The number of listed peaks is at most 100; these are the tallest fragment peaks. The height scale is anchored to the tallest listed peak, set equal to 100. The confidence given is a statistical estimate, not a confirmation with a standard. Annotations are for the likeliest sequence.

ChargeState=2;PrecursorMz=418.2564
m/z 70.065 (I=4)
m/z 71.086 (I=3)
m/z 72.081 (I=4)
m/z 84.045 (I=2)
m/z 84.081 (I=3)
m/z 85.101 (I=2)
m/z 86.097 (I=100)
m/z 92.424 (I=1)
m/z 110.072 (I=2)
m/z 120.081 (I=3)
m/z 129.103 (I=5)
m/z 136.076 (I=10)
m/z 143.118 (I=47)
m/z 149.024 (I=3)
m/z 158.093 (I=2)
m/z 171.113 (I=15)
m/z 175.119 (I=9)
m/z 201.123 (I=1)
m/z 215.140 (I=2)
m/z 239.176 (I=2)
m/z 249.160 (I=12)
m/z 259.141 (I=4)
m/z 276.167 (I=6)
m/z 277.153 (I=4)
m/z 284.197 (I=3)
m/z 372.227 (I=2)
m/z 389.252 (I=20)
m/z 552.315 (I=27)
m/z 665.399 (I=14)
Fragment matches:
| m/z | ion |
|---|---|
| 86.097 | L/I immonium |
| 136.076 | Y immonium |
| 143.118 | a2 |
| 158.093 | y1-NH3 |
| 171.113 | b2 |
| 175.119 | y1 |
| 215.140 | internal LT |
| 249.160 | internal LY-CO |
| 259.141 | y2-NH3 |
| 276.167 | y2 |
| 277.153 | internal LY |
| 284.197 | b3 |
| 372.227 | y3-NH3 |
| 389.252 | y3 |
| 552.315 | y4 |
| 665.399 | y5 |
Call: GLLYLTR
Assignment confidence: 0.99
Formula: C39H66N10O10; Precursor error: +2.3 ppm

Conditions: Recorded for this sample: organism: Helicobacter pylori. The sample was digested using trypsin.